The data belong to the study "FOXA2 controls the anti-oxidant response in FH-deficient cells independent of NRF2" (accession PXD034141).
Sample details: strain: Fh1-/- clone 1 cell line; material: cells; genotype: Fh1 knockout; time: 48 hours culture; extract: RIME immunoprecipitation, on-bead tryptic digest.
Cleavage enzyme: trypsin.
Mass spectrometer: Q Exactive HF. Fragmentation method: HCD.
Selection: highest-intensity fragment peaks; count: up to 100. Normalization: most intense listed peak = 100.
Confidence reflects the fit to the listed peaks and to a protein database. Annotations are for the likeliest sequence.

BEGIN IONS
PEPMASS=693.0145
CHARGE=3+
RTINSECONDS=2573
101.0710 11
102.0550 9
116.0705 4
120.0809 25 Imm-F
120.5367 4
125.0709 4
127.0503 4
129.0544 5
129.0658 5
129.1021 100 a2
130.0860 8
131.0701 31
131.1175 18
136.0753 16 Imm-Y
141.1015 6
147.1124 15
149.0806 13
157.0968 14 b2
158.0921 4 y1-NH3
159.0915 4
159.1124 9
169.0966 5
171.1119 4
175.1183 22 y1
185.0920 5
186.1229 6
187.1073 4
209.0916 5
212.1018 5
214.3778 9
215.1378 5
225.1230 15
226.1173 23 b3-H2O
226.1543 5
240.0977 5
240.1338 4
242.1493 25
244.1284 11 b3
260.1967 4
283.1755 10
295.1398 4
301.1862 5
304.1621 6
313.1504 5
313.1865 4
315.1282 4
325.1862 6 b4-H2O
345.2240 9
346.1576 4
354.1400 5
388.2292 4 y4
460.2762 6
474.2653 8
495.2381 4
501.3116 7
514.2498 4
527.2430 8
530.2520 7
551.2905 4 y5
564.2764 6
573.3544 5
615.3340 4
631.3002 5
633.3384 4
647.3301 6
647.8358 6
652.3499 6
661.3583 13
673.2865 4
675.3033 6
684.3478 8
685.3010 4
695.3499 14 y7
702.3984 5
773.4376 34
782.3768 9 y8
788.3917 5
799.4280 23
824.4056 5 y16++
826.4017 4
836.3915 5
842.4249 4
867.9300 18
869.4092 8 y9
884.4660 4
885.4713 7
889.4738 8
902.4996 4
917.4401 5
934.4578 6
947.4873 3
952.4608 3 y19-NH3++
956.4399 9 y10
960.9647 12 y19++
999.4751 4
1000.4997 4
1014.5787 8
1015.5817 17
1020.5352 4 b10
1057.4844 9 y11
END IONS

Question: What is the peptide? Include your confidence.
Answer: GVSVSSTRFVTSSSGSYGGVR [0.99]

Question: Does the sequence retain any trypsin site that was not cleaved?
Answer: 1 missed: after R8.

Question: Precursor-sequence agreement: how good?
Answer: The m/z should be 693.0151 in theory, so the error is -0.9 ppm.

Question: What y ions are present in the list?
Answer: y1, y4, y5, y7, y8, y9, y10, y11, y16 and y19.

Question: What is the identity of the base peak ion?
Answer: The peak at m/z 129.1021 belongs to a2, i.e. the first 2 residues (GV), charge 1+, minus CO.